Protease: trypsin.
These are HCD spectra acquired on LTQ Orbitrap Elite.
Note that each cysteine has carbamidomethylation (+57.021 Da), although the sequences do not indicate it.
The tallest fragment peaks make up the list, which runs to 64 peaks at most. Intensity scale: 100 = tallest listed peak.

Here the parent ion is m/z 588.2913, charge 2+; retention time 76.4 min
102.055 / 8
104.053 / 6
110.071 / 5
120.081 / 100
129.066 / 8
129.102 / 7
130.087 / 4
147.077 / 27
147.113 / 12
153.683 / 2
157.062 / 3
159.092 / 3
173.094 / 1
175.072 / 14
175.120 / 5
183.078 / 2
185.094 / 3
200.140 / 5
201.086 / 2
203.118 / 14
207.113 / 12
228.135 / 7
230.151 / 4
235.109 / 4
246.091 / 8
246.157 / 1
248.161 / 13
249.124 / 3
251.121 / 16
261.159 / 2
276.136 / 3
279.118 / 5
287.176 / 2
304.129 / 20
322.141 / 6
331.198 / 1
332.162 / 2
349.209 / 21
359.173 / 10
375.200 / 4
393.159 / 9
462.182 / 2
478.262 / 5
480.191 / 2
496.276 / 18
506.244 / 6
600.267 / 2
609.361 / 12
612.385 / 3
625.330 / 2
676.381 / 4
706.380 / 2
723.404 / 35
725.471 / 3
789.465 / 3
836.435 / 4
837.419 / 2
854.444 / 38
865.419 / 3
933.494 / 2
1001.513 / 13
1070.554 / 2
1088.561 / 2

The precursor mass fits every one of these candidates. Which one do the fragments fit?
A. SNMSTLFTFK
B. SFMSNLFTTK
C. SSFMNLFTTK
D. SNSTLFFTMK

C fits best.

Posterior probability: 0.99
Fragment ions:
147.113 → y1 +K
248.161 → y2 +T
349.209 → y3 +T
496.276 → y4 +F
609.361 → y5 +L
723.404 → y6 +N
854.444 → y7 +M
1001.513 → y8 +F
175.072 → b2 +SS
322.141 → b3 +F
129.102 → y1-18
130.087 → y1-17
230.151 → y2-18
331.198 → y3-18
478.262 → y4-18
706.380 → y6-17
836.435 → y7-18
837.419 → y7-17
157.062 → b2-18
304.129 → b3-18
147.077 → a2
200.140 → internal-NL-28
207.113 → internal-SF-28
228.135 → internal-NL
235.109 → internal-SF
246.091 → internal-MN
249.124 → internal-FT
251.121 → internal-FM-28
261.159 → internal-LF
279.118 → internal-FM
359.173 → internal-MNL
375.200 → internal-NLF
393.159 → internal-FMN
480.191 → internal-SFMN
506.244 → internal-FMNL
104.053 → imm(M)
120.081 → imm(F)